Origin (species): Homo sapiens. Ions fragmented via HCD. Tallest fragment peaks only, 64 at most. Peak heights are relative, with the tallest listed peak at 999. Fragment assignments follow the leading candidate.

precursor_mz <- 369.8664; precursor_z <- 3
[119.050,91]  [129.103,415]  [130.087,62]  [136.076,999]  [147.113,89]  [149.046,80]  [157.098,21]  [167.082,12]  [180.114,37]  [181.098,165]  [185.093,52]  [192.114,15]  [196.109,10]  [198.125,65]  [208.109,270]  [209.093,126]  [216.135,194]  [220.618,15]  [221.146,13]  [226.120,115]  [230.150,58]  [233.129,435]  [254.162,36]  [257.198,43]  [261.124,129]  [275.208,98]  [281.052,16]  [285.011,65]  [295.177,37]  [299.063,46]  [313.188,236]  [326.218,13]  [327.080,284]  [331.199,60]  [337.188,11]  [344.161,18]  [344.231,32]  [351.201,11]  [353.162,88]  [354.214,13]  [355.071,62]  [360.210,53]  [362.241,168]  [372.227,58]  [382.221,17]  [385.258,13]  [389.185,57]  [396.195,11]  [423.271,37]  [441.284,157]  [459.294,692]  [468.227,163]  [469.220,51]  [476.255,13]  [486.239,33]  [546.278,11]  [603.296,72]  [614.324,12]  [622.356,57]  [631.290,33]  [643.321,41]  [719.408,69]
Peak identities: y1-H2O+ at 129.103; y1-NH3+ at 130.087; imm Y at 136.076; y1+ at 147.113; internal PS-CO at 157.098; internal PS-H2O at 167.082; internal PS at 185.093; a2+ at 198.125; b2-H2O+ at 208.109; b2-NH3+ at 209.093; internal SK at 216.135; y4-H2O++ at 221.146; b2+ at 226.120; y4++ at 230.150; internal PY-CO at 233.129; y2-H2O+ at 257.198; internal PY at 261.124; y2+ at 275.208; internal PSK-H2O at 295.177; internal PSK at 313.188; y3-H2O+ at 344.231; y6-H2O++ at 351.201; y6++ at 360.210; y3+ at 362.241; b3+ at 389.185; y4-H2O+ at 441.284; y4+ at 459.294; b4-H2O+ at 468.227; internal YPSK at 476.255; b4+ at 486.239; y5+ at 622.356; b5-H2O+ at 631.290; y6+ at 719.408
Best hit: QPYPYPSKK (prob. 0.99)
PTMs: none
Calculated mass: 1106.5760 Da
Mass error: +1.2 ppm
Bond coverage: 7 of 8
Neutral mass: 1106.577 Da